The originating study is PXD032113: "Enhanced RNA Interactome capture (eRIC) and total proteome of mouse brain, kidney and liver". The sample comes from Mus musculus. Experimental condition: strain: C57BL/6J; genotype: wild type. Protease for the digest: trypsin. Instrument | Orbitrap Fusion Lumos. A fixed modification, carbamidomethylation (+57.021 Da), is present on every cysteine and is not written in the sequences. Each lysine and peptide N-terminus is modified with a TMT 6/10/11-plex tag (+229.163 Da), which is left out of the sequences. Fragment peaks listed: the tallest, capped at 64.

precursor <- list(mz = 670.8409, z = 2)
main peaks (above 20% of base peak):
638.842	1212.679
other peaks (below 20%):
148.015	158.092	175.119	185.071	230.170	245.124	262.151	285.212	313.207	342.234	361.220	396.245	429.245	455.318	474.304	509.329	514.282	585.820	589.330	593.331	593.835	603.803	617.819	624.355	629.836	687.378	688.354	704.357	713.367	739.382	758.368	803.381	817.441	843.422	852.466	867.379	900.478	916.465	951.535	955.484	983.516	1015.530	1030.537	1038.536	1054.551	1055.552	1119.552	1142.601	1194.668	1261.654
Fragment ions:
- y1-NH3, 158.092
- y1, 175.119
- whole tag, 230.170
- y2-NH3, 245.124
- y2, 262.151
- y3, 361.220
- y4, 474.304
- y5, 589.330
- precursor-CH4SO^2, 638.842
- b4-CH4SO, 688.354
- y6, 704.357
- b5-CH4SO, 803.381
- y7, 817.441
- b5, 867.379
- y8-CH4SO, 900.478
- b6-CH4SO, 916.465
- b7-CH4SO, 1015.530
Shortlist:
1) M(+15.99)M(+15.99)LDDIVSR | firm
Explained intensity: 31%
Bond coverage: 7 of 8
Species: Mus musculus
Observed mass: 1339.667 Da
Order not fixed by the main ion series: M1-M2